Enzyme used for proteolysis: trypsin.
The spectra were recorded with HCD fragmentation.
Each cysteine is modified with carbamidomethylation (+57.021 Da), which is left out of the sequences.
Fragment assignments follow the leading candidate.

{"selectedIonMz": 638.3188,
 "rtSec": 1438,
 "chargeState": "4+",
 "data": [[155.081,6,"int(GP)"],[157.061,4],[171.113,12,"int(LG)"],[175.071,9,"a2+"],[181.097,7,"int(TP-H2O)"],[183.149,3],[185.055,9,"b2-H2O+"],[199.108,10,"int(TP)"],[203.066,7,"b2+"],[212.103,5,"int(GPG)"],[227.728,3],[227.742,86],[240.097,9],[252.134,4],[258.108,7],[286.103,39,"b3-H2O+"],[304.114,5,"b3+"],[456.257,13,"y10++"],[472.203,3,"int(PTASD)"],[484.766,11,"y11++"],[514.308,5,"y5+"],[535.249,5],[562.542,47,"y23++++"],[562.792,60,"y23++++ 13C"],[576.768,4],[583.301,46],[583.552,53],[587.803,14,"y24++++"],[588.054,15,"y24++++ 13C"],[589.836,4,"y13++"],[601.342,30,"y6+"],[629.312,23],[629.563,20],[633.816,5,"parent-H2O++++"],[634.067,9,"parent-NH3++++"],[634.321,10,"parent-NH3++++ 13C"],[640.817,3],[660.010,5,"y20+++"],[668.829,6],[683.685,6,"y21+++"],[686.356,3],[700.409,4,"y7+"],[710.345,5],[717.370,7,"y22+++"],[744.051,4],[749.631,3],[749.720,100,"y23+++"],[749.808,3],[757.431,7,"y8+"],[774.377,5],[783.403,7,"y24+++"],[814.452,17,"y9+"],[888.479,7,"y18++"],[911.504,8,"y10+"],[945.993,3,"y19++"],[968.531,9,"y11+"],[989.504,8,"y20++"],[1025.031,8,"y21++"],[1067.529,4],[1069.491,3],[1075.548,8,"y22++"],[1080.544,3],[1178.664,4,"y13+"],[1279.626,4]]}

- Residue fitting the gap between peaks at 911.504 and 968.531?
  The gap is 57.027, which matches glycine (G), residue mass 57.021.

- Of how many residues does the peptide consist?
  Number of residues: 26.

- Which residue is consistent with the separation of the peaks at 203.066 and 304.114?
  The residue mass of threonine (T) is 101.048, which matches the gap of 101.048.

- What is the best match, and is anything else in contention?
  1) DSTPTASDSQRPEPLGPGGVSGRPGK - confident